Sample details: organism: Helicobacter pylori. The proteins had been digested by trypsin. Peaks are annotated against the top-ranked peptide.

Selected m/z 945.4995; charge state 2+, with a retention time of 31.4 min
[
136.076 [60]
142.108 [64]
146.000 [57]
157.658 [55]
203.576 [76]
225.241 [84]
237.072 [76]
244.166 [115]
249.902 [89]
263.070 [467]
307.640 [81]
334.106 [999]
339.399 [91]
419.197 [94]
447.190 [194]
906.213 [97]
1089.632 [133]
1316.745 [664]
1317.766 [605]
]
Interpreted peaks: {"b_3": 334.106, "b_2": 263.070, "b_4": 447.190, "a_4": 419.197}
Candidates, best first:
* M[Oxidation]DALTTPSNWQRVKVK | 0.60
Measured neutral mass: 1888.984 Da